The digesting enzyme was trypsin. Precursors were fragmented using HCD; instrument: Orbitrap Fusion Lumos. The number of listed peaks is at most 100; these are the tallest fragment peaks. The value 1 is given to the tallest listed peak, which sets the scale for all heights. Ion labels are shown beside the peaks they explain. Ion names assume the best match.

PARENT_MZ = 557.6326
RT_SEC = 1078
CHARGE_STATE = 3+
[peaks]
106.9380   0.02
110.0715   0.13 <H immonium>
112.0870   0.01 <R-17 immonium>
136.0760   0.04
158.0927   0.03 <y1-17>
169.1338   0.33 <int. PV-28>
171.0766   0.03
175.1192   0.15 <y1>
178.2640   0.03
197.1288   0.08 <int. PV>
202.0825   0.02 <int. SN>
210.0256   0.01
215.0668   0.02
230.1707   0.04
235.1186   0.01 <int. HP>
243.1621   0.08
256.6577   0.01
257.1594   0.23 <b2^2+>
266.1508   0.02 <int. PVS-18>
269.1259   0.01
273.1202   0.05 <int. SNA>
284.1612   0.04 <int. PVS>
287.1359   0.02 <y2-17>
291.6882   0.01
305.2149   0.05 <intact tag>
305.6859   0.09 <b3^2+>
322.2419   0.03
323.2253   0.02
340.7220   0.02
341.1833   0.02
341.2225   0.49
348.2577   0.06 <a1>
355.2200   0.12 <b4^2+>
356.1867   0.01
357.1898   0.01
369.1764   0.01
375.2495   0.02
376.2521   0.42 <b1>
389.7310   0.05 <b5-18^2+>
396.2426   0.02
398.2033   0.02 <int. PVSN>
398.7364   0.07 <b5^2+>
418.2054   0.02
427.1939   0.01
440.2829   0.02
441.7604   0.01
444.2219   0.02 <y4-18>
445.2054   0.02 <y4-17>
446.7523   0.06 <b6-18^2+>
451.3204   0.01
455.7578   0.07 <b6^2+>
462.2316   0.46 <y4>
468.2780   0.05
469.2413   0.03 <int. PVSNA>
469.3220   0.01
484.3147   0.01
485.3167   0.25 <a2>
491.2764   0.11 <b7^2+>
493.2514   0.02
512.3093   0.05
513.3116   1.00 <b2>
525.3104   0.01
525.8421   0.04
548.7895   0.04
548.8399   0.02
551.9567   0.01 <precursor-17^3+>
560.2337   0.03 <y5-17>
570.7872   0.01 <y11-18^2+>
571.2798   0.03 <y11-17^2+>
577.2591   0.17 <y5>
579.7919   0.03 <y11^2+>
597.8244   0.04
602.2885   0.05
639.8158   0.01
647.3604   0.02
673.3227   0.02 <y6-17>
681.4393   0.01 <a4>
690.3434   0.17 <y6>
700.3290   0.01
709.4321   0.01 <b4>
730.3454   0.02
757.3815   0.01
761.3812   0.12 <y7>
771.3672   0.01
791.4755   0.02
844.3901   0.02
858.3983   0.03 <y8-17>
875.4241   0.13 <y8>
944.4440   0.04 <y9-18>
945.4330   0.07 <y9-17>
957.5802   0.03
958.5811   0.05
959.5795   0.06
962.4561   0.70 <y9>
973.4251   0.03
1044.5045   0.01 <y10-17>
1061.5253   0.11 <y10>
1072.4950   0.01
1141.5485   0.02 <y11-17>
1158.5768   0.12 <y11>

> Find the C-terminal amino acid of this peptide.
R = arginine.

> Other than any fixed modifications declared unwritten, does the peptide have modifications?
Yes, the peptide carries a TMTpro tag on the N-terminus.

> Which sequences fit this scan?
(+304.21)-AHPVSNAIDGTER
Match probability: 99%

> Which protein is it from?
Laminin subunit alpha-5 (Lama5, Q61001), residues 119 to 131.

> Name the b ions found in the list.
b1, b2, b3, b4, b5, b6 and b7.

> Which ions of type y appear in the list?
y1, y4, y5, y6, y7, y8, y9, y10 and y11.